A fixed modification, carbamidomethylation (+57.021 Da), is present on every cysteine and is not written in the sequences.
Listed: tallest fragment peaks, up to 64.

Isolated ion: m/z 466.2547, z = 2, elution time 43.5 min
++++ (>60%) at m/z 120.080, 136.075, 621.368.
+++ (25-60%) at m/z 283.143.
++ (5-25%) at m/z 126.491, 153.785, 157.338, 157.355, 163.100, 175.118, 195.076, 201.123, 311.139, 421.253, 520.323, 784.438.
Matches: {"FYTVVFR": "near certain, 99%"}
PTMs: none
Elemental formula: C47H66N10O10
Calculated monoisotopic mass: 930.4963 Da
Precursor mass error: -1.6 ppm
Backbone bonds with an ion: 5 of 6
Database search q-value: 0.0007
Protein: VWFA domain-containing protein (ints-6, B7WN63)
Residues: 172-178
Peak identities:
120.080,immonium F
136.075,immonium Y
175.118,y1
201.123,int. TV
283.143,a2
311.139,b2
421.253,y3
520.323,y4
621.368,y5
784.438,y6

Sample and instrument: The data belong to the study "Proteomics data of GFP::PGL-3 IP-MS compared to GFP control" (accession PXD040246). The sample was prepared from Caenorhabditis elegans. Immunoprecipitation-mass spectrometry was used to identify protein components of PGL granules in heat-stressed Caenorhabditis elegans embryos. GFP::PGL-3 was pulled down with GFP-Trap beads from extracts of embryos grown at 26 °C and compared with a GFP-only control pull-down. Embryo extracts incubated with GFP-Trap beads, washed, boiled in SDS buffer, SDS-PAGE and in-gel digestion; nanoLC (C18, 73-min gradient) on Orbitrap Exploris 480 with FAIMS Pro (CV -45/-65), DDA, label-free quantification. Proteolysis was carried out with trypsin. Data were collected with HCD fragmentation on Orbitrap Exploris 480.